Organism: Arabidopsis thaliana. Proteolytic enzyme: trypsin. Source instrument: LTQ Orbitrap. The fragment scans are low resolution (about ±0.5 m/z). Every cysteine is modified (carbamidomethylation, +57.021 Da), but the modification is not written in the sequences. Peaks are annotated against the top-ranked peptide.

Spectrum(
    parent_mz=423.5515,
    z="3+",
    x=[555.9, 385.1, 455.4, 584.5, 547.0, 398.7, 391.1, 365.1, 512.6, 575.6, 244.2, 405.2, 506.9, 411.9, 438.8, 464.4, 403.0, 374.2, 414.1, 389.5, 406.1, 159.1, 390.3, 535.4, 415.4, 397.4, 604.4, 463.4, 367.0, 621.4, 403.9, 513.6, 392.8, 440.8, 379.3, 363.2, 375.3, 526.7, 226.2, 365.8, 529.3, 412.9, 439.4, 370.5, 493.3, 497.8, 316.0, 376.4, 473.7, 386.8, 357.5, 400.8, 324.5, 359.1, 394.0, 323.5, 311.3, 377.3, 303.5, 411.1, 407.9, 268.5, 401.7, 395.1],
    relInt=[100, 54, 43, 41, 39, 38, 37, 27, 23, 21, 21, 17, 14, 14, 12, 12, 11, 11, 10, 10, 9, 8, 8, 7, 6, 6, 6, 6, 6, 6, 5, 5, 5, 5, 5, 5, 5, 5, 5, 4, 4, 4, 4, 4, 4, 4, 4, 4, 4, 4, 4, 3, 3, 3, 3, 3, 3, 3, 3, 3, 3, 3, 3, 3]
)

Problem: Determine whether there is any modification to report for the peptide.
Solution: Yes. On the peptide: phosphorylation on S9.

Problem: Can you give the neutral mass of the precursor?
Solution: From (m/z − 1.00728) × 3 we get 1267.633 Da.

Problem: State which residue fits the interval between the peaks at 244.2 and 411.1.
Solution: The difference is 166.9, which corresponds to serine (S) with phosphorylation, residue mass 167.0.

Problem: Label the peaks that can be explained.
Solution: 244.2 (y2) | 411.1 (y3) | 621.4 (y5) | 389.5 (y6++) | 438.8 (y7++) | 512.6 (y8++) | 555.9 (y9++) | 584.5 (y10++) | 159.1 (b2) | 506.9 (y9-H3PO4++) | 464.4 (b9-H3PO4++) | 391.1 (p-H3PO4+++)

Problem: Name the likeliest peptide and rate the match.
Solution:
#1 TGSFVRPIS(+79.97)PK - near certain, 99%

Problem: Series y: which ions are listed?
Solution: y2, y3, y5, y6, y7, y8, y9 and y10.

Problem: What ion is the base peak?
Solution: m/z 555.9 is identified as y9++, representing the last 9 residues (SFVRPISPK), charge 2+.

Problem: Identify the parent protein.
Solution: AMP deaminase (AMPD, O80452), residues 132 to 142.

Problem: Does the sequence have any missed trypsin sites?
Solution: Zero.